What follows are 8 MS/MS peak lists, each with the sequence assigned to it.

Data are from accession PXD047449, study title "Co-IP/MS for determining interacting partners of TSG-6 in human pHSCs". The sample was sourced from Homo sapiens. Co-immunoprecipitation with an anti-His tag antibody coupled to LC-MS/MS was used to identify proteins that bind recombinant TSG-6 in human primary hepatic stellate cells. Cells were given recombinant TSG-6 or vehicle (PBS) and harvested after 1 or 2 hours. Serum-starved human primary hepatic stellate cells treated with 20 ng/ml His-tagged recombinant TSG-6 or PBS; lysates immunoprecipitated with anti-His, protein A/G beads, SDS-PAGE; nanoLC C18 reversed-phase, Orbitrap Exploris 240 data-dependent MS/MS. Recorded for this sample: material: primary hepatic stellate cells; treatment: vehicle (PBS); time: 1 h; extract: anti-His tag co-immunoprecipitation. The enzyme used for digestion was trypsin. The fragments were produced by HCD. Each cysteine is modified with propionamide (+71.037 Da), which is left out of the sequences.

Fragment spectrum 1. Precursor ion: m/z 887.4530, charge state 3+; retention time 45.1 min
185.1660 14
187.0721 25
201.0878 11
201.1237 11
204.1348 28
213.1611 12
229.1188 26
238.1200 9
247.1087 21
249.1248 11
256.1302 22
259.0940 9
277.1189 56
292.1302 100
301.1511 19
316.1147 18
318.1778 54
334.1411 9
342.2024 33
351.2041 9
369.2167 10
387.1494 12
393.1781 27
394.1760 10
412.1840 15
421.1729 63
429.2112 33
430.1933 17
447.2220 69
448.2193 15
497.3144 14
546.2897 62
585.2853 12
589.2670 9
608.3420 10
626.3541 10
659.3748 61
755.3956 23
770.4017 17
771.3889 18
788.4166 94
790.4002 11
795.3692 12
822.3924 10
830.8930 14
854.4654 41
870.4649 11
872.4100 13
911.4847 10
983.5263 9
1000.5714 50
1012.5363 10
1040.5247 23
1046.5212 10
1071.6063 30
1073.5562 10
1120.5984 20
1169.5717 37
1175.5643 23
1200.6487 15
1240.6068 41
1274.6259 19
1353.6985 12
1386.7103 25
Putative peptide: SGFEPASLKEEVGEEAIVELVENGK
Estimated confidence: near certain, 99%
PTMs: none; Elemental formula: C116H186N28O43; Backbone bonds with an ion: 15 of 24; Taxon: Homo sapiens; Residues whose order the peaks leave open: S1-F3, P5-A6, S7-E10, G13-E14, I17-V18, G24-K25
Fragment assignments:
  185.17 int(IV-CO)
  187.07 int(GE)
  201.09 int(EA)
  201.12 int(SL)
  204.13 y(2)
  213.16 int(IV)
  229.12 int(EV)
  238.12 int(PAS-H2O)
  249.12 int(FE-CO)
  256.13 int(PAS)
  259.09 int(EE)
  277.12 int(FE)
  292.13 b(3)
  301.15 y(3)-NH3
  316.11 int(GEE)
  318.18 y(3)
  334.14 int(GFE)
  342.20 int(IVE)
  369.22 int(PASL)
  387.15 int(GEEA)
  393.18 a(4)
  421.17 b(4)
  429.21 y(4)-H2O
  430.19 y(4)-NH3
  447.22 y(4)
  546.29 y(5)
  589.27 b(6)
  626.35 int(PASLKE)
  659.37 y(6)
  770.40 y(7)-H2O
  771.39 y(7)-NH3
  788.42 y(7)
  795.37 b(15)++
  830.89 b(16)++
  870.46 y(8)-NH3
  1000.57 y(9)
  1046.52 b(10)
  1071.61 y(10)
  1120.60 y(21)++
  1175.56 b(11)
  1200.65 y(11)
  1274.63 b(12)
  1386.71 y(13)

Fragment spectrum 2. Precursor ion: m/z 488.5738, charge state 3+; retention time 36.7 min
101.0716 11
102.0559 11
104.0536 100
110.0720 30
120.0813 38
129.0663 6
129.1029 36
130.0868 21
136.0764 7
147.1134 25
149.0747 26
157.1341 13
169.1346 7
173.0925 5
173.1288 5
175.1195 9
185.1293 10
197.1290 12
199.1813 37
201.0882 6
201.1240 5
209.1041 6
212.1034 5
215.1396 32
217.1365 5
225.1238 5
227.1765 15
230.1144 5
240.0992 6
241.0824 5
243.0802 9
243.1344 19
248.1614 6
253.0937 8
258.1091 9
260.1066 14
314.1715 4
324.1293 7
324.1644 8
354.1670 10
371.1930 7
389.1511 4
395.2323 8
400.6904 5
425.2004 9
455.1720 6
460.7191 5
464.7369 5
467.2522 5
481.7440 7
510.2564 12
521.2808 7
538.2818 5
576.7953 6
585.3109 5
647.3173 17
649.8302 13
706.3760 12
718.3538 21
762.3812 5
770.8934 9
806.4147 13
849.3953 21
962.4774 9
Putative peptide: MQELLMAHDFTK
Estimated confidence: near certain, 99%
PTMs: none; Elemental formula: C64H102N16O19S2; Backbone bonds with an ion: 10 of 11; Taxon: Homo sapiens; Residues whose order the peaks leave open: M1-Q2
Fragment assignments:
  101.07 immonium Q
  102.06 immonium E
  104.05 immonium M
  110.07 immonium H
  120.08 immonium F
  129.10 y(1)-H2O
  130.09 y(1)-NH3
  147.11 y(1)
  199.18 int(LL-CO)
  209.10 int(AH)
  215.14 int(EL-CO)
  225.12 int(EL-H2O)
  227.18 int(LL)
  230.11 int(QE-CO)
  240.10 int(QE-H2O)
  243.08 b(2)-NH3
  243.13 int(EL)
  248.16 y(2)
  253.09 int(HD)
  258.11 int(QE)
  260.11 b(2)
  324.13 int(AHD)
  324.16 y(5)++
  371.19 int(QEL)
  389.15 b(3)
  395.23 y(3)
  425.20 y(7)++
  455.17 int(MAHD)
  481.74 y(8)++
  510.26 y(4)
  538.28 y(9)++
  647.32 y(5)
  718.35 y(6)
  849.40 y(7)
  962.48 y(8)

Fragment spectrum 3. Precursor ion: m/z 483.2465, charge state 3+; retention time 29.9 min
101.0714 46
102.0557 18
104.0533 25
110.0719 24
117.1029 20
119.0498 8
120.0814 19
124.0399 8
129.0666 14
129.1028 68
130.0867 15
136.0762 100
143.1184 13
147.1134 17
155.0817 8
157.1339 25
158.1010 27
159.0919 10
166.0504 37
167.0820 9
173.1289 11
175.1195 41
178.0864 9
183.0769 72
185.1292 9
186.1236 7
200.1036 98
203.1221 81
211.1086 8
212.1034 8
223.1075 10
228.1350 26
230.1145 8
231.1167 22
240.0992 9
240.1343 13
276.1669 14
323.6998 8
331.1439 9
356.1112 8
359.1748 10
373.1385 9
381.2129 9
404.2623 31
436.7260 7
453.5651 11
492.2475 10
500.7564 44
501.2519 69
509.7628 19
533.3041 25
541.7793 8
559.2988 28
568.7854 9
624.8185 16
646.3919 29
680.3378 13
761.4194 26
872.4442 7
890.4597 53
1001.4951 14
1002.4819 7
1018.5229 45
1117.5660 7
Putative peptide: AQMVQEDLEKTR
Estimated confidence: near certain, 99%
PTMs: none; Elemental formula: C59H102N18O22S; Backbone bonds with an ion: 10 of 11; Taxon: Homo sapiens; Residues whose order the peaks leave open: A1-Q2
Fragment assignments:
  101.07 immonium Q
  102.06 immonium E
  104.05 immonium M
  175.12 y(1)
  183.08 b(2)-NH3
  200.10 b(2)
  203.12 int(MV-CO)
  228.14 int(VQ)
  231.12 int(MV)
  276.17 y(2)
  323.70 y(5)++
  331.14 b(3)
  359.17 int(QMV)
  373.14 int(QED)
  381.21 y(6)++
  404.26 y(3)
  436.73 y(7)-H2O++
  500.76 y(8)-H2O++
  501.25 y(8)-NH3++
  509.76 y(8)++
  533.30 y(4)
  559.30 y(9)++
  624.82 y(10)++
  646.39 y(5)
  680.34 y(11)-NH3++
  761.42 y(6)
  872.44 y(7)-H2O
  890.46 y(7)
  1001.50 y(8)-NH3
  1018.52 y(8)

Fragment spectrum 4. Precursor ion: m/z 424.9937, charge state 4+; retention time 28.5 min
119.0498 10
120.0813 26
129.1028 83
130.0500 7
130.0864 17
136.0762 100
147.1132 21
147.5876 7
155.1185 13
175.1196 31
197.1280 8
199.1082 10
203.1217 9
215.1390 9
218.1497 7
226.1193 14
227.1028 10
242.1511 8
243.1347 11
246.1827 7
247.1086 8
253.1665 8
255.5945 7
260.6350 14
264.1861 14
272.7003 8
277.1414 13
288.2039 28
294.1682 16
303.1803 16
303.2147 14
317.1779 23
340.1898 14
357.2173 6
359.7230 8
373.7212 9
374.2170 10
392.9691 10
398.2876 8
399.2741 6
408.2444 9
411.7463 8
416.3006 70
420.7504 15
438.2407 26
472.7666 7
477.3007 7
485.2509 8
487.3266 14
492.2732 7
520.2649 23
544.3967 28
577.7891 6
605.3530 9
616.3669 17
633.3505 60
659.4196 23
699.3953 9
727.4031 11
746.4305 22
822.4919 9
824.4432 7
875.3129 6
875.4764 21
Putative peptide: HRPELIEYDKLRK
Estimated confidence: near certain, 99%
PTMs: none; Elemental formula: C76H125N23O21; Backbone bonds with an ion: 10 of 12; Taxon: Homo sapiens; Residues whose order the peaks leave open: H1-R2, P3-E4
Fragment assignments:
  129.10 y(1)-H2O
  130.09 y(1)-NH3
  136.08 immonium Y
  147.11 y(1)
  147.59 b(2)++
  199.11 int(PE-CO)
  215.14 int(EL-CO)
  227.10 int(PE)
  243.13 int(EL)
  260.64 b(4)++
  264.19 y(4)-NH3++
  272.70 y(4)++
  277.14 b(2)-NH3
  294.17 b(2)
  303.21 y(2)
  317.18 b(5)++
  340.19 int(PEL)
  357.22 int(DKL)
  373.72 b(6)++
  398.29 y(3)-H2O
  399.27 y(3)-NH3
  411.75 y(6)++
  416.30 y(3)
  438.24 b(7)++
  520.26 b(4)
  544.40 y(4)
  605.35 a(5)
  633.35 b(5)
  659.42 y(5)
  746.43 b(6)
  822.49 y(6)
  875.48 b(7)

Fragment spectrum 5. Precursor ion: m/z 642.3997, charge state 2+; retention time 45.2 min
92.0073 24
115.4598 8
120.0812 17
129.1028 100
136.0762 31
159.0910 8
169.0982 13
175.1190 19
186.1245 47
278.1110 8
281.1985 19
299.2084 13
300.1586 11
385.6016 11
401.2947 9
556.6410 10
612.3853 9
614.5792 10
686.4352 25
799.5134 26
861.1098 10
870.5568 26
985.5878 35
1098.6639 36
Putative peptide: GKLDALWVLLR
Estimated confidence: near certain, 99%
PTMs: none; Elemental formula: C61H102N16O14; Backbone bonds with an ion: 7 of 10; Taxon: Homo sapiens; Residues whose order the peaks leave open: G1-K2, W7-V8
Fragment assignments:
  159.09 immonium W
  169.10 b(2)-NH3
  175.12 y(1)
  186.12 b(2)
  281.20 b(3)-H2O
  299.21 b(3)
  401.29 y(3)
  686.44 y(5)
  799.51 y(6)
  870.56 y(7)
  985.59 y(8)
  1098.66 y(9)

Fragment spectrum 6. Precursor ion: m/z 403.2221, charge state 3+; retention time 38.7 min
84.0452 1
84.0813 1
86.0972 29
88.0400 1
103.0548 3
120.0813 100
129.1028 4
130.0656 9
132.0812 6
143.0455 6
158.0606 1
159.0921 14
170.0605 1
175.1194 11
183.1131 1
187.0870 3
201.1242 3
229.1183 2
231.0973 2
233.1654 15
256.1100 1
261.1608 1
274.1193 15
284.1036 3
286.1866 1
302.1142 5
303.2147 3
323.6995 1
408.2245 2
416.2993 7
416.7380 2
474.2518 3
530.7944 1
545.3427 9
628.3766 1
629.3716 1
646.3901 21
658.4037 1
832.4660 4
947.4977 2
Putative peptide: FLDWTELKR
Estimated confidence: near certain, 99%
PTMs: none; Elemental formula: C57H86N14O15; Backbone bonds with an ion: 8 of 8; Taxon: Homo sapiens; Residues whose order the peaks leave open: none
Fragment assignments:
  84.05 immonium E-H2O
  84.08 immonium K-NH3
  86.10 immonium L/I
  88.04 immonium D
  120.08 immonium F
  159.09 immonium W
  175.12 y(1)
  201.12 int(LD-CO)
  229.12 int(LD)
  231.10 int(TE)
  233.17 a(2)
  261.16 b(2)
  274.12 int(DW-CO)
  286.19 y(2)-NH3
  302.11 int(DW)
  303.21 y(2)
  323.70 y(5)++
  408.22 y(6)-NH3++
  416.30 y(3)
  416.74 y(6)++
  474.25 y(7)++
  530.79 y(8)++
  545.34 y(4)
  628.38 y(5)-H2O
  646.39 y(5)
  832.47 y(6)
  947.50 y(7)

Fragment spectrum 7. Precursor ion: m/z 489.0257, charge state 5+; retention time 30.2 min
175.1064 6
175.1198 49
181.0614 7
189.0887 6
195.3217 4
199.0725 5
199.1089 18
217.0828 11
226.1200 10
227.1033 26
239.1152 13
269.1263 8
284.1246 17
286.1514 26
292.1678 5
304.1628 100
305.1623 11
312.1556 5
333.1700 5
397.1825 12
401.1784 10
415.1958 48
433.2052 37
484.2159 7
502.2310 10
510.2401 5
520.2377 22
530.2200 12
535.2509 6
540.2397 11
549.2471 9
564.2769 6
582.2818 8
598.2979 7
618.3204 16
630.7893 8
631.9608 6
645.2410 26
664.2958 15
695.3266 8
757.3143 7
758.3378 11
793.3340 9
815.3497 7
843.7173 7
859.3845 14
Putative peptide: DEREDITHTYKYPEGSSEER
Estimated confidence: near certain, 99%
PTMs: none; Elemental formula: C102H153N29O41; Backbone bonds with an ion: 12 of 19; Taxon: Homo sapiens; Residues whose order the peaks leave open: D1-R3, H8-T9, Y10-P13, G15-S16
Fragment assignments:
  175.12 y(1)
  199.11 int(PE-CO)
  217.08 a(2)
  227.10 int(PE)
  239.12 int(TH)
  284.12 int(PEG)
  286.15 y(2)-H2O
  292.17 int(YK)
  304.16 y(2)
  401.18 b(3)
  415.20 y(3)-H2O
  433.21 y(3)
  502.23 y(4)-H2O
  520.24 y(4)
  530.22 b(4)
  540.24 b(9)-H2O++
  549.25 b(9)++
  645.24 b(5)
  664.30 y(6)
  758.34 b(6)
  793.33 y(7)
  859.38 b(7)

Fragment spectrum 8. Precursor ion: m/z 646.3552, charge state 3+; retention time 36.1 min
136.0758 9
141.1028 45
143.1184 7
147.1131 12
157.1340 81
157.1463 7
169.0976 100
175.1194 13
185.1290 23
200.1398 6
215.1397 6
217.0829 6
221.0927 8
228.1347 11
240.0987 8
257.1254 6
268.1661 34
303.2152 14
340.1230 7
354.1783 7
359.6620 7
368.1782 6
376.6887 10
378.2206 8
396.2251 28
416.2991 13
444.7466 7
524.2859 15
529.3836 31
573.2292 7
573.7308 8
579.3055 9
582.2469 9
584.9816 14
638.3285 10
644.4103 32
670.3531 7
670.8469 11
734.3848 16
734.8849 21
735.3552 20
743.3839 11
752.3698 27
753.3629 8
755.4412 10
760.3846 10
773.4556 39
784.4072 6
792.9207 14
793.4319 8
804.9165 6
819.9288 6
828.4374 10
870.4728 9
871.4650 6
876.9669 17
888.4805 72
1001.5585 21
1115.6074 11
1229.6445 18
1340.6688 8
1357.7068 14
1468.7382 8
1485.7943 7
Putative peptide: ALPAVQQNNLDEDLIRK
Estimated confidence: near certain, 99%
PTMs: none; Elemental formula: C83H141N25O28; Backbone bonds with an ion: 15 of 16; Taxon: Homo sapiens; Residues whose order the peaks leave open: A1-L2
Fragment assignments:
  141.10 int(PA-CO)
  147.11 y(1)
  157.13 a(2)
  169.10 int(PA)
  185.13 b(2)
  200.14 y(3)-NH3++
  228.13 int(VQ)
  257.13 int(QQ)
  268.17 int(PAV)
  303.22 y(2)
  378.22 y(6)-H2O++
  396.23 int(PAVQ)
  416.30 y(3)
  444.75 y(7)++
  524.29 int(PAVQQ)
  529.38 y(4)
  584.98 y(15)+++
  638.33 int(PAVQQN)
  644.41 y(5)
  670.35 y(11)-H2O++
  670.85 y(11)-NH3++
  734.38 y(12)-H2O++
  734.88 y(12)-NH3++
  743.38 y(12)++
  755.44 y(6)-H2O
  773.46 y(6)
  784.41 y(13)-NH3++
  792.92 y(13)++
  819.93 y(14)-NH3++
  828.44 y(14)++
  870.47 y(7)-H2O
  871.47 y(7)-NH3
  876.97 y(15)++
  888.48 y(7)
  1001.56 y(8)
  1115.61 y(9)
  1229.64 y(10)
  1340.67 y(11)-NH3
  1357.71 y(11)
  1468.74 y(12)-NH3